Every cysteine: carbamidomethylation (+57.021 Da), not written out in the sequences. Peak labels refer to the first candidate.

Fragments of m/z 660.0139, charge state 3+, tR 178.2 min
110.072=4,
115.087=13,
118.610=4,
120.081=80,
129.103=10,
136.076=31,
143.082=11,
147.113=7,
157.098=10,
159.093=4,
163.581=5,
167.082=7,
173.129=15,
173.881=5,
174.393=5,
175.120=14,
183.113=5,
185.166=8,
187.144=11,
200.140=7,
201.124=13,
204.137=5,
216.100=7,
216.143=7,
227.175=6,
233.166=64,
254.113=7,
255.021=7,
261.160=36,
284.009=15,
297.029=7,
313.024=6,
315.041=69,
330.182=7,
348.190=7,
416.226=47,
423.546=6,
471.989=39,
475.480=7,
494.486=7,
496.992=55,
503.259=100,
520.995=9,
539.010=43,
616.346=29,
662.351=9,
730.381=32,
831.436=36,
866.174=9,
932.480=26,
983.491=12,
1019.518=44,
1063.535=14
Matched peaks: 120.081 (immonium F) | 173.129 (internal-SL-CO) | 175.120 (y1) | 183.113 (internal-SL-H2O) | 201.124 (internal-SL) | 216.100 (internal-TN) | 233.166 (a2) | 261.160 (b2) | 330.182 (b3-H2O) | 348.190 (b3) | 416.226 (y4) | 503.259 (y5) | 616.346 (y6) | 662.351 (b6) | 730.381 (y7) | 831.436 (y8) | 932.480 (y9) | 1019.518 (y10)
Candidate: LFSLSNPSLSTTNLSGPSR
Certainty: 0.99
Next best: none
Error: +1.6 ppm
Share of listed intensity explained: 55%
Source protein: CREB-regulated transcription coactivator 3 (CRTC3, Q6UUV7)
Protein's organism: Homo sapiens
Observed mass: 1977.020 Da

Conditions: The sample was sourced from Homo sapiens. Sample details: strain: HEK293T; material: cells; method: Q Exactive, data-dependent MS/MS. Protease: trypsin. Tandem mass spectra were obtained by HCD.